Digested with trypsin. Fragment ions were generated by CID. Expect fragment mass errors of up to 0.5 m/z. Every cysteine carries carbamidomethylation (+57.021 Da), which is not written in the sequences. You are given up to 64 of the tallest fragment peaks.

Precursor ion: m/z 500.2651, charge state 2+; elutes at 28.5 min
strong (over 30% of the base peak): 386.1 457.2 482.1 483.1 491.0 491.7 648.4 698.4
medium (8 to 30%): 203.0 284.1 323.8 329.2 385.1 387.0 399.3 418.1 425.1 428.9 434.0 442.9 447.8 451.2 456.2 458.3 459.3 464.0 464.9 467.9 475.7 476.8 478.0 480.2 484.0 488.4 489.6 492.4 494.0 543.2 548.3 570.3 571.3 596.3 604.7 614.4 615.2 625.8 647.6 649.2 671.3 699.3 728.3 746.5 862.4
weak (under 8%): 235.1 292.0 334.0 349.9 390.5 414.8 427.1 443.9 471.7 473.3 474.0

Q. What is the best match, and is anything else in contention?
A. DSVQLAGGPR
Certainty: near certain, 99%

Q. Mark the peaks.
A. 203.0 b2+, 284.1 b3-H2O+, 329.2 y3+, 349.9 y7++, 386.1 y4+, 387.0 y4+ isotope, 399.3 y8++, 442.9 y9++, 457.2 y5+, 458.3 y5+ isotope, 491.0 parent-H2O++, 543.2 b5+, 570.3 y6+, 596.3 b6-H2O+, 614.4 b6+, 615.2 b6+ isotope, 671.3 b7+, 698.4 y7+, 699.3 y7+ isotope, 728.3 b8+

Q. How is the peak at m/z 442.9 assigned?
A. mz=442.9; ion=y9++; description=the last 9 residues (SVQLAGGPR), charge 2+

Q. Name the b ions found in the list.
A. b2, b5, b6, b7 and b8.

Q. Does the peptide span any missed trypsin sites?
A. No, none.

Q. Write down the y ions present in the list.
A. y3, y4, y5, y6, y7, y8 and y9.